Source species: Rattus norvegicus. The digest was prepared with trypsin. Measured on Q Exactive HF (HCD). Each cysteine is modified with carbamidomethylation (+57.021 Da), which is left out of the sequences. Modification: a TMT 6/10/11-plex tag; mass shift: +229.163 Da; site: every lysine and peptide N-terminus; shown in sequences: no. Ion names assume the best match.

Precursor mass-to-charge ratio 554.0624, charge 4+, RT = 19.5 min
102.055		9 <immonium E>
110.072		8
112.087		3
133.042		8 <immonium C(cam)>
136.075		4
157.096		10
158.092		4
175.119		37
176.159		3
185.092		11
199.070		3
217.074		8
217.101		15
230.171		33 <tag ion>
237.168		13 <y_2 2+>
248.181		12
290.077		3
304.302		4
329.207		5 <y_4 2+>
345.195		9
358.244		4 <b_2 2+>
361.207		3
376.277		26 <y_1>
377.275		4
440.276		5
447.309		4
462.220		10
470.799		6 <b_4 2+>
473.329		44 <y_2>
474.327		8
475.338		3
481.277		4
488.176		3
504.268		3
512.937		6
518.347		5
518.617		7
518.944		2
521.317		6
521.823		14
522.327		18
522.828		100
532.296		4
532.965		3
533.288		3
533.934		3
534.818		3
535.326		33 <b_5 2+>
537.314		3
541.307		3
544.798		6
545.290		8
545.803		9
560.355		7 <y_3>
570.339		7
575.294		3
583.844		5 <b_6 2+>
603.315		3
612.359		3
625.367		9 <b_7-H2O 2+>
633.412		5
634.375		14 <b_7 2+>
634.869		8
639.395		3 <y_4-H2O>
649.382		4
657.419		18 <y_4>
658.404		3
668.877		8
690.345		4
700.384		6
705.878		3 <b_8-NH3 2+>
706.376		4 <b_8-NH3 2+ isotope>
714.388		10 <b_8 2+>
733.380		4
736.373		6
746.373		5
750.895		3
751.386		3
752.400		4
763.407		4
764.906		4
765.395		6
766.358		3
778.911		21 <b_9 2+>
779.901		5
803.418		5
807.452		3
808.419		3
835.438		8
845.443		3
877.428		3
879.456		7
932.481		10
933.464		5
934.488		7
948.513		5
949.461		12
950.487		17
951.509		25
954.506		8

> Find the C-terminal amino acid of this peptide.
Residue: lysine (K).

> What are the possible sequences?
KQPQEPTCEPSPK (almost certain, 99%)

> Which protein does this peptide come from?
High mobility group AT-hook 2 (Hmga2, A0A9K3Y850), residues 34 to 46.